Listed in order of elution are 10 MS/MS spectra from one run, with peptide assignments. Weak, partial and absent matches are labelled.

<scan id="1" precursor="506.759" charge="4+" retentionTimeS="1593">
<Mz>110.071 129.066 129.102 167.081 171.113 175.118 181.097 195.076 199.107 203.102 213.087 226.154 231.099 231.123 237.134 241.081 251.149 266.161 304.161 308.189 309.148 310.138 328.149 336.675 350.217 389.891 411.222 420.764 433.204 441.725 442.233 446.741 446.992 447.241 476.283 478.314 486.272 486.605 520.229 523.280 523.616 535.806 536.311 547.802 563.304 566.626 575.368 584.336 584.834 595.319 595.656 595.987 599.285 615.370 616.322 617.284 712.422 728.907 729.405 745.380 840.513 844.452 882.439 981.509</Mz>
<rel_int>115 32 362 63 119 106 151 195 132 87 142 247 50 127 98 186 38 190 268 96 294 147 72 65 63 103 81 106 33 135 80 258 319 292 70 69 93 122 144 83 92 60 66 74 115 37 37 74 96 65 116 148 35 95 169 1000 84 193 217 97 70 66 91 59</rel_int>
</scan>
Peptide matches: {"(+42.01)-AC(+57.02)LMFKHLVHKPSEER": 0.99}
Chemical formula: C89H142N26O24S2
Theoretical neutral mass: 2023.0132 Da
Intensity explained: 33%
Fragment matches:
imm. H 110.071
y1 175.118
y2 304.161
y5(2+) 309.148
int(HLV) 350.217
y10(3+) 411.222
y3 433.204
y7(2+) 441.725
int(KHLV) 478.314
y4 520.229
y9(2+) 547.802
y10(2+) 616.322
y5 617.284
y6 745.380
y7 882.439
y8 981.509

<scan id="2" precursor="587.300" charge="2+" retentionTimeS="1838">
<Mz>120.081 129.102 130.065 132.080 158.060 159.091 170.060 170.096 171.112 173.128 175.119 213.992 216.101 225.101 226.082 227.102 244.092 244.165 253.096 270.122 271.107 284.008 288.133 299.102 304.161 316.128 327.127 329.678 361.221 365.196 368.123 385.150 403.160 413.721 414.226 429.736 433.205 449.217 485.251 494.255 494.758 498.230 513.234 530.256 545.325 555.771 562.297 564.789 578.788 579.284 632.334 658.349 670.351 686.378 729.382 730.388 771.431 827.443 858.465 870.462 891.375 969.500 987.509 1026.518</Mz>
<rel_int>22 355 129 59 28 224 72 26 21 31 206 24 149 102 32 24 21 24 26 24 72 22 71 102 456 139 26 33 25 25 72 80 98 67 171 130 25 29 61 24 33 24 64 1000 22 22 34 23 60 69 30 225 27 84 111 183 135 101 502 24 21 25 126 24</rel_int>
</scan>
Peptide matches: {"WESLKPEER": 0.90}
Chemical formula: C52H80N14O17
Theoretical neutral mass: 1172.5826 Da
Intensity explained: 60%
Fragment matches:
imm. W 159.091
y1 175.119
int(PE) 227.102
a2 288.133
y2 304.161
b2 316.128
y5(2+) 329.678
b3-H2O 385.150
b3 403.160
y7(2+) 429.736
y3 433.205
y8-H2O(2+) 485.251
y8(2+) 494.255
b4-H2O 498.230
y4-NH3 513.234
y4 530.256
prec-NH3(2+) 578.788
prec-NH3(2+) 13C 579.284
y5 658.349
y6 771.431
y7 858.465
y8-H2O 969.500
y8 987.509

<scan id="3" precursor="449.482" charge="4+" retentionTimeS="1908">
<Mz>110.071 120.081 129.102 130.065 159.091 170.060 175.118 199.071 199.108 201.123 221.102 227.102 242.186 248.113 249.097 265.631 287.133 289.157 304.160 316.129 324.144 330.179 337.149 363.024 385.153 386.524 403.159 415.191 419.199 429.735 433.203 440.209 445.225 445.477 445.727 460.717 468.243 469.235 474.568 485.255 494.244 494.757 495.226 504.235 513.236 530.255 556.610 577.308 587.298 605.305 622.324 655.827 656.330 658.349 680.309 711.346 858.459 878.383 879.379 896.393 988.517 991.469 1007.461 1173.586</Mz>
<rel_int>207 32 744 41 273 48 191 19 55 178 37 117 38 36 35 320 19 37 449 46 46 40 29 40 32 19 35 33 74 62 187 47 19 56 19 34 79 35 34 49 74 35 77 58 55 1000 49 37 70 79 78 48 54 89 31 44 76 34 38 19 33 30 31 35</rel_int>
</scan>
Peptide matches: {"KDIQHWESLKPEER": 0.99}
Chemical formula: C79H123N23O25
Theoretical neutral mass: 1793.9060 Da
Intensity explained: 67%
Fragment matches:
imm. H 110.071
imm. W 159.091
y1 175.118
int(SL) 201.123
b2-NH3 227.102
int(LK) 242.186
y4(2+) 265.631
y2-NH3 287.133
y2 304.160
int(WE) 316.129
int(HW) 324.144
int(WES) 403.159
y3-H2O 415.191
y7(2+) 429.735
y3 433.203
prec-NH3(4+) 445.225
b7-NH3(2+) 460.717
b4-NH3 468.243
y8-H2O(2+) 485.255
b8-NH3(2+) 504.235
y4 530.255
y9(2+) 587.298
b5-NH3 605.305
b5 622.324
y10(2+) 655.827
y10(2+) 13C 656.330
y5 658.349
y11-NH3(2+) 711.346
y7 858.459
b8-NH3 1007.461
y9 1173.586

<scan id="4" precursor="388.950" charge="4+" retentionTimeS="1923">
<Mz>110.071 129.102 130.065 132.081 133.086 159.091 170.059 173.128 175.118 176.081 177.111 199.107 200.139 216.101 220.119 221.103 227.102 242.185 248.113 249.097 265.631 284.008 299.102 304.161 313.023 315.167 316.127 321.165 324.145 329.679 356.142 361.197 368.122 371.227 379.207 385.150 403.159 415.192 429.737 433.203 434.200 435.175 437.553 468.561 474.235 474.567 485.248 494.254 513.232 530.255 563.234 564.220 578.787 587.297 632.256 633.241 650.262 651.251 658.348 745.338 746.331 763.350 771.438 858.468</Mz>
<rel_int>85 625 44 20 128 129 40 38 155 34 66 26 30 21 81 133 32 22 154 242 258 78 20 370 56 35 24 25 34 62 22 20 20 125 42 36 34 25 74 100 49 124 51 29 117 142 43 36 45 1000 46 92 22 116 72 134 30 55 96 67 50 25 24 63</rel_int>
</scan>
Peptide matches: {"IQHWESLKPEER selected as M+1": 0.90}
Chemical formula: C69H106N20O21
Theoretical neutral mass: 1550.7841 Da
Intensity explained: 52%
Fragment matches:
imm. H 110.071
imm. W 159.091
y1 175.118
int(PE-CO) 199.107
y5(3+) 220.119
int(PE) 227.102
int(LK) 242.185
y4(2+) 265.631
y2 304.161
int(WE) 316.127
y5-NH3(2+) 321.165
int(HW) 324.145
y5(2+) 329.679
int(PEE) 356.142
b3-H2O 361.197
b3 379.207
int(WES-H2O) 385.150
int(WES) 403.159
y3-H2O 415.192
y7(2+) 429.737
y3 433.203
y10(3+) 437.553
y8-H2O(2+) 485.248
y8(2+) 494.254
y4-NH3 513.232
y4 530.255
y9-NH3(2+) 578.787
y9(2+) 587.297
y5 658.348
b6-H2O 763.350
y6 771.438
y7 858.468

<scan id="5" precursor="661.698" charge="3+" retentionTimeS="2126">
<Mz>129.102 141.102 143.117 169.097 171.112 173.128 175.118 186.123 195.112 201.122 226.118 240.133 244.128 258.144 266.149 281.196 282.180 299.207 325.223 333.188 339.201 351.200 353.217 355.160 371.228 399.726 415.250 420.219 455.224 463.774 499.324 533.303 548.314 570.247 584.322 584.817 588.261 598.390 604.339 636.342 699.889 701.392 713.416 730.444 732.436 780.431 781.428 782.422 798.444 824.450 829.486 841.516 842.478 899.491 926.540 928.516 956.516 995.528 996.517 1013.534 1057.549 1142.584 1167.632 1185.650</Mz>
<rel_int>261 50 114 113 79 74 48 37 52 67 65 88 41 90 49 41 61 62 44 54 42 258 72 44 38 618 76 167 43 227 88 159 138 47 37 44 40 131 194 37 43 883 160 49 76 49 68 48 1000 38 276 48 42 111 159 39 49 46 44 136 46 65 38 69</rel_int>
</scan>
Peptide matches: {"KGLSLVDKENTPPALSGTR": 0.99}
Chemical formula: C85H147N25O29
Theoretical neutral mass: 1982.0797 Da
Intensity explained: 73%
Fragment matches:
b3-H2O(2+) 141.102
int(GL-CO) 143.117
b2-NH3 169.097
int(GL) 171.112
int(LS-CO) 173.128
y1 175.118
b2 186.123
int(PP) 195.112
int(LS) 201.122
int(KE-H2O) 240.133
int(DK) 244.128
int(KE) 258.144
int(PPA) 266.149
b3-H2O 281.196
b3-NH3 282.180
b3 299.207
y3 333.188
y7(2+) 351.200
int(GLSL) 371.228
y8(2+) 399.726
y4 420.219
b5 499.324
y5 533.303
b11-H2O(2+) 584.322
b11-NH3(2+) 584.817
b6 598.390
y6 604.339
y7 701.392
b7 713.416
y8-H2O 780.431
y8 798.444
b8 841.516
y9 899.491
y10-H2O 995.528
y10-NH3 996.517
y10 1013.534
y11 1142.584
b11-H2O 1167.632
b11 1185.650

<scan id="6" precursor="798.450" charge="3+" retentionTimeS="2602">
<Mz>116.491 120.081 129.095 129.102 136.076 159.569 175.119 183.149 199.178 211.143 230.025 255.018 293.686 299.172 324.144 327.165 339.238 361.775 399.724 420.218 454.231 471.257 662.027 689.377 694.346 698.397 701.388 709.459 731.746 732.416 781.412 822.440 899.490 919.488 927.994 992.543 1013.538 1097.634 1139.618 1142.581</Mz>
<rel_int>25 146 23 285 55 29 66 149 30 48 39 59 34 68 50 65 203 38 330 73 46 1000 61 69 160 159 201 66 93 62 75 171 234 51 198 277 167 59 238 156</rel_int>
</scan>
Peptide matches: {"LSPLKGLSLVDKENTPPALSGTR": 0.90}
Chemical formula: C105H181N29O34
Theoretical neutral mass: 2392.3326 Da
Intensity explained: 36%
Fragment matches:
y1 175.119
int(PLK) 339.238
y8(2+) 399.724
y4 420.218
y7 701.388
b7 709.459
y21(3+) 731.746
y8-NH3 781.412
y9 899.490
y18-NH3(2+) 919.488
y18(2+) 927.994
y10 1013.538
y11 1142.581
Probable co-eluting peptide: ASSVIFGLKGYVAER/2 at m/z 798.94, with y6 694.346, y7 822.440, y9 992.543, y10 1139.618

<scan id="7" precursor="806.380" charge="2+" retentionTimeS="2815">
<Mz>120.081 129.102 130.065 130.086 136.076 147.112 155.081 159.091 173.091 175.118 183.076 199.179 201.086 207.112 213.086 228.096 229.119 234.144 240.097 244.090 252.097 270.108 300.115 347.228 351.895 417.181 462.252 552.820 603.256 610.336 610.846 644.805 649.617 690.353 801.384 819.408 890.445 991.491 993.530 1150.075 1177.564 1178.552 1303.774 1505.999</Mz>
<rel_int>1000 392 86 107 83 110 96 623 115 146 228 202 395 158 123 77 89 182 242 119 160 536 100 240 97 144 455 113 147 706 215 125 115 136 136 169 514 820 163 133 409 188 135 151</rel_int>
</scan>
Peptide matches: {"EASFWTAEEVDLSK": 0.99}
Chemical formula: C72H106N16O26
Theoretical neutral mass: 1610.7464 Da
Intensity explained: 61%
Fragment matches:
imm. F 120.081
y1-H2O 129.102
y1-NH3 130.086
y1 147.112
imm. W 159.091
a2 173.091
b2-H2O 183.076
b2 201.086
int(EV) 229.119
y2 234.144
b3-H2O 270.108
y3 347.228
y4 462.252
b5-H2O 603.256
y7 819.408
y8 890.445
y9 991.491
y10 1177.564

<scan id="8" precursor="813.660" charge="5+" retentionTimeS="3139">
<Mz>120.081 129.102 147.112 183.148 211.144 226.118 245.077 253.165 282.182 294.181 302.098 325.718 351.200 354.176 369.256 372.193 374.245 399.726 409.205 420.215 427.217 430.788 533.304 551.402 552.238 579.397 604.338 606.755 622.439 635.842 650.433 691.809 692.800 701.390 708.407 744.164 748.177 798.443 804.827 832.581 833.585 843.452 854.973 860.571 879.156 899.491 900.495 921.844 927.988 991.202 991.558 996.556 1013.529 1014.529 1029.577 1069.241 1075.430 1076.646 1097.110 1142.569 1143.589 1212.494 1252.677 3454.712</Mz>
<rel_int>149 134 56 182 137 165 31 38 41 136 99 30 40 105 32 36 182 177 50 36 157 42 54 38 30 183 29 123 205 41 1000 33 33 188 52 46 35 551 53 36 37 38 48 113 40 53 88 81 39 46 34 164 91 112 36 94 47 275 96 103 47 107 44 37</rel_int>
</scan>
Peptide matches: {"LRVPLAPITDPQQLQLSPLKGLSLVDKENTPPALSGTR selected as M+1": 0.70, "LRVPLAPITDPQQLQ(+0.98)LSPLKGLSLVDKENTPPALSGTR": 0.05, "LRVPLAPITDPQ(+0.98)QLQLSPLKGLSLVDKENTPPALSGTR": 0.05, "LRVPLAPITDPQQ(+0.98)LQLSPLKGLSLVDKENTPPALSGTR": 0.05}
Fragment matches for the leading candidate:
int(PL-CO) 183.148
int(PL) 211.144
int(PQ) 226.118
b2-NH3 253.165
int(PLA) 282.182
b6(2+) 325.718
y7(2+) 351.200
int(PQQ) 354.176
b3 369.256
b7(2+) 374.245
y8(2+) 399.726
y4 420.215
int(PITD) 427.217
b8(2+) 430.788
y5 533.304
a5 551.402
b5 579.397
y6 604.338
a6 622.439
y12(2+) 635.842
b6 650.433
y7 701.390
y8 798.443
b8 860.571
y9 899.491
y9 13C 900.495
y18(2+) 927.988
y28(3+) 996.556
y10 1013.529
y10 13C 1014.529
b10 1076.646
y21(2+) 1097.110
y11 1142.569
y12-H2O 1252.677

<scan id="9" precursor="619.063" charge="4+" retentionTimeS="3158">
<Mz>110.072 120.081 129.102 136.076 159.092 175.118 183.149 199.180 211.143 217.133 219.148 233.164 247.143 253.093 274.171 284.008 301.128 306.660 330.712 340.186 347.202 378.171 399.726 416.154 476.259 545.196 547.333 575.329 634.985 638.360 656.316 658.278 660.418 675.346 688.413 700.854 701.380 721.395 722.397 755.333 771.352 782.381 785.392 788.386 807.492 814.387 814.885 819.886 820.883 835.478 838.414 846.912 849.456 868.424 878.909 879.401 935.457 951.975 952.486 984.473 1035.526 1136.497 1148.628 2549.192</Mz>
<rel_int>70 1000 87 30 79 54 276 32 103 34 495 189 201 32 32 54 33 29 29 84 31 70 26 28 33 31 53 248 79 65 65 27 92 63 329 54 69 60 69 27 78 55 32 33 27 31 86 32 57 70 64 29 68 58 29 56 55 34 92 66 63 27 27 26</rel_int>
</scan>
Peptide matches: {"FVIFPIEYHDIWQM(+15.99)YKKAE": 0.90}
Chemical formula: C120H169N25O30S
Theoretical neutral mass: 2472.2188 Da
Intensity explained: 43%
Fragment matches:
imm. H 110.072
imm. F 120.081
imm. Y 136.076
imm. W 159.092
a2 219.148
b2 247.143
int(PIE) 340.186
y5 638.360
y15(3+) 656.316
y6-CH4SO 721.395
y6 785.392
y12(2+) 814.387
y13-CH4SO(2+) 846.912
y7-CH4SO 849.456
y13(2+) 878.909
y14(2+) 935.457
y8-CH4SO 1035.526

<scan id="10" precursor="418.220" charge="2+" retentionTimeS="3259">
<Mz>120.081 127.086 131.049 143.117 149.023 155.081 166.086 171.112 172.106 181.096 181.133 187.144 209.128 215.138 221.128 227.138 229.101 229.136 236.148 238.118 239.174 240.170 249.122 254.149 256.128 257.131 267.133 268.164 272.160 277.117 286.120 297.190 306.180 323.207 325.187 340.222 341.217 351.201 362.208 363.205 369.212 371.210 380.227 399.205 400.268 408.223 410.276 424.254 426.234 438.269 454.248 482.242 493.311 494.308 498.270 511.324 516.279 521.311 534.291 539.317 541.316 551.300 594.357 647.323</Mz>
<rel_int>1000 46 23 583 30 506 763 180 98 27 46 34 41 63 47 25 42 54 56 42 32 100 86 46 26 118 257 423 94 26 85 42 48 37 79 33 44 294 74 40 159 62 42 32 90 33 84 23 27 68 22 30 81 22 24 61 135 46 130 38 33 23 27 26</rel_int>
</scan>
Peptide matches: {"GLMPGLTF": 0.99}
Chemical formula: C39H62N8O10S
Theoretical neutral mass: 834.4310 Da
Intensity explained: 69%
Fragment matches:
imm. F 120.081
int(PG-CO) 127.086
a2 143.117
int(PG) 155.081
y1 166.086
b2 171.112
int(LT-CO) 187.144
int(LT) 215.138
int(MP) 229.101
y2-H2O 249.122
int(GLT-H2O) 254.149
y2 267.133
int(PGL) 268.164
int(GLT) 272.160
int(MPG) 286.120
y3-H2O 362.208
int(PGLT) 369.212
a4 371.210
b4 399.205
y5-H2O 516.279
y5 534.291
b6-H2O 551.300
y6-H2O 647.323

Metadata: The origin of the sample is Homo sapiens. MS2 fragmentation method: HCD.